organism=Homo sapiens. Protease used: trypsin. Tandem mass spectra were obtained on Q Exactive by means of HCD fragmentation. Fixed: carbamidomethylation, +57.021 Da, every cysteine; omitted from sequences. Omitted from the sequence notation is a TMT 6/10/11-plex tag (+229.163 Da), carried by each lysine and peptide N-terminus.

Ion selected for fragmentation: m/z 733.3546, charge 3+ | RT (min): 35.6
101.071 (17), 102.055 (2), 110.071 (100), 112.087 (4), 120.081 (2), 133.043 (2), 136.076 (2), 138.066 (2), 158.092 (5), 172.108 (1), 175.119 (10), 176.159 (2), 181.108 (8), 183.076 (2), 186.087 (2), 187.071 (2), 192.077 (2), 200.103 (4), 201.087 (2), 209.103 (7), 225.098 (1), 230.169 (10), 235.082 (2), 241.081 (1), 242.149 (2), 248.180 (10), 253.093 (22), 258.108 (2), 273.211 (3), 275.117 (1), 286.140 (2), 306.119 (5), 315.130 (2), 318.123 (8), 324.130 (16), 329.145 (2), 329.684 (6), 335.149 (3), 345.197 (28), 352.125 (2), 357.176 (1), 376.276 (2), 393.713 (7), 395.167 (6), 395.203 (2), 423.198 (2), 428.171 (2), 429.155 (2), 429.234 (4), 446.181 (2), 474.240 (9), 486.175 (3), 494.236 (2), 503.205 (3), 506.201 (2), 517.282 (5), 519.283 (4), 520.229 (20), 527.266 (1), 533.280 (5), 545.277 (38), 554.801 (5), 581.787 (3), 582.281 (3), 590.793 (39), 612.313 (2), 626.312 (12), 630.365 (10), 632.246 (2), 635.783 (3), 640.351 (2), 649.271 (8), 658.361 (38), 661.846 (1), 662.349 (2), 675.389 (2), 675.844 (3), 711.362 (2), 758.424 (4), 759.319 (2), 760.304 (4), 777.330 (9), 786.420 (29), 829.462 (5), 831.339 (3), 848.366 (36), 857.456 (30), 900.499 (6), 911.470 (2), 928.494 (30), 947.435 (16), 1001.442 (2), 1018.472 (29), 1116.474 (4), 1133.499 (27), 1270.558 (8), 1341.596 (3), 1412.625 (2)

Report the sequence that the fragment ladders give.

The precursor's neutral mass is 2197.042 Da, given m/z 733.3546 and charge 3+.

y ladder from the C-terminus, baseline water + proton = 19.018:
y1 175.119: +156.101 = R
y2 335.149: +160.030 = C(+57.02)
y4 520.229: +185.080 = possibly A + N, or G + Q (order not shown)
y5 649.271: +129.042 = E
y6 777.330: +128.059 = Q
y7 848.366: +71.036 = A
y8 947.435: +99.069 = V
y9 1018.472: +71.037 = A
y10 1133.499: +115.027 = D
y11 1270.558: +137.059 = H
y12 1341.596: +71.038 = A
y13 1412.625: +71.029 = A
Gap from the last y ion to MH+: 785.42 = an unresolved gap

Beginning at a proton (1.007), read the b ions from the N-terminus:
b1 345.197: +344.190 = a gap consistent with D, after taking off the terminal +229.16
b2 474.240: +129.043 = E
b3 545.277: +71.037 = A
b4 658.361: +113.084 = L/I
b5 786.420: +128.059 = Q
b6 857.456: +71.036 = A
b7 928.494: +71.038 = A

Reading, N- to C-terminus: [344.190]EALQAAHDAVAQE[185.080]CR (unresolved stretches are given as masses). Any L could be I.

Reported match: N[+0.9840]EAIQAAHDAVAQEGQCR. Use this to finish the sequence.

344.190: [+229.1629]-N[+0.9840], 344.190 by calculation
185.080: GQ, 185.080 by calculation
Its calculated mass is 2197.038 Da, and the precursor gives 2197.042.

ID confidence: 0.99
Matched peaks:
101.071,immonium Q
102.055,immonium E
110.071,immonium H
112.087,immonium R-NH3
133.043,immonium C(cam)
158.092,y1-NH3
172.108,internal-QA-CO
175.119,y1
181.108,internal-AH-CO
183.076,internal-EA-H2O
186.087,internal-GQ
187.071,internal-DA
200.103,internal-QA
201.087,internal-EA
209.103,internal-AH
225.098,internal-HD-CO
230.169,cleaved tag
242.149,internal-IQ
253.093,internal-HD
258.108,internal-QE
286.140,internal-DAV
315.130,internal-QEG
318.123,y2-NH3
324.130,internal-AHD
329.145,internal-AQE
335.149,y2
345.197,b1
357.176,internal-DAVA
395.167,internal-AAHD
423.198,internal-HDAV
446.181,y3-NH3
474.240,b2
503.205,y4-NH3
517.282,a3
520.229,y4
527.266,b3-H2O
533.280,b8^2
545.277,b3
581.787,b9-H2O^2
582.281,b9-NH3^2
590.793,b9^2
626.312,b10^2
630.365,a4
632.246,y5-NH3
635.783,y11^2
640.351,b4-H2O
649.271,y5
658.361,b4
675.844,b11^2
711.362,b12^2
758.424,a5
759.319,y6-H2O
760.304,y6-NH3
777.330,y6
786.420,b5
829.462,a6
831.339,y7-NH3
848.366,y7
857.456,b6
900.499,a7
911.470,b7-NH3
928.494,b7
947.435,y8
1001.442,y9-NH3
1018.472,y9
1116.474,y10-NH3
1133.499,y10
1270.558,y11
1341.596,y12
1412.625,y13